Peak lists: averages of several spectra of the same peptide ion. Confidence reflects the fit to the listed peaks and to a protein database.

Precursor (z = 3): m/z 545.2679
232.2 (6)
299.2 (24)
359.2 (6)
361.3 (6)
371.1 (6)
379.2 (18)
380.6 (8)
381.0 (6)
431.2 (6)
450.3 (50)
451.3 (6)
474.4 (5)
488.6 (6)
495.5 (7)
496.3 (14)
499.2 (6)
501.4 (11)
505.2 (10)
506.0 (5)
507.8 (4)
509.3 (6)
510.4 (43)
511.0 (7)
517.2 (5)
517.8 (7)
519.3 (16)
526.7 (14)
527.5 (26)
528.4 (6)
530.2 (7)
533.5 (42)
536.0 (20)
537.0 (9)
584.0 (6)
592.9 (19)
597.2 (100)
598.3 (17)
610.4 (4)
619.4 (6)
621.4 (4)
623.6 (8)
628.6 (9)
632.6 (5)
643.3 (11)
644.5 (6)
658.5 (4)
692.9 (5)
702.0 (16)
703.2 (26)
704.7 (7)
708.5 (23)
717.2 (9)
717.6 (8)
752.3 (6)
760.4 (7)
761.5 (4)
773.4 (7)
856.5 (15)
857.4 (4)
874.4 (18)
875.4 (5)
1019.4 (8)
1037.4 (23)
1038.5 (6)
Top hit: LSGLSSLDTYFAM(+15.99)GR [99%]
Modifications: oxidation on M13
Chemical formula: C71H112N18O24S
Cleavages seen: 9 of 14
Protein's organism: Schizosaccharomyces pombe
Marked peaks:
232.2 (6) [y2]
299.2 (24) [y5++]
359.2 (6) [unassigned]
361.3 (6) [unassigned]
371.1 (6) [b4]
379.2 (18) [y3]
380.6 (8) [y6++]
381.0 (6) [unassigned]
431.2 (6) [y7++]
450.3 (50) [y4]
451.3 (6) [y4 isotope]
474.4 (5) [unassigned]
488.6 (6) [y8++]
495.5 (7) [unassigned]
496.3 (14) [unassigned]
499.2 (6) [unassigned]
501.4 (11) [unassigned]
505.2 (10) [unassigned]
506.0 (5) [unassigned]
507.8 (4) [unassigned]
509.3 (6) [unassigned]
510.4 (43) [b10-H2O++]
511.0 (7) [unassigned]
517.2 (5) [unassigned]
517.8 (7) [unassigned]
519.3 (16) [b10++]
526.7 (14) [unassigned]
527.5 (26) [unassigned]
528.4 (6) [unassigned]
530.2 (7) [unassigned]
533.5 (42) [unassigned]
536.0 (20) [unassigned]
537.0 (9) [unassigned]
584.0 (6) [unassigned]
592.9 (19) [b11++]
597.2 (100) [y5]
598.3 (17) [y5 isotope]
610.4 (4) [unassigned]
619.4 (6) [unassigned]
621.4 (4) [unassigned]
623.6 (8) [unassigned]
628.6 (9) [b12++]
632.6 (5) [unassigned]
643.3 (11) [unassigned]
644.5 (6) [unassigned]
658.5 (4) [b7]
692.9 (5) [unassigned]
702.0 (16) [b13++]
703.2 (26) [unassigned]
704.7 (7) [unassigned]
708.5 (23) [y13-H2O++]
717.2 (9) [y13++]
717.6 (8) [unassigned]
752.3 (6) [unassigned]
760.4 (7) [y6]
761.5 (4) [y6 isotope]
773.4 (7) [b8]
856.5 (15) [unassigned]
857.4 (4) [unassigned]
874.4 (18) [b9]
875.4 (5) [b9 isotope]
1019.4 (8) [b10-H2O]
1037.4 (23) [b10]
1038.5 (6) [b10 isotope]

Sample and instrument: The origin of the sample is Schizosaccharomyces pombe. Precursor fragmentation: CID. Fragment tolerance: 0.5 m/z.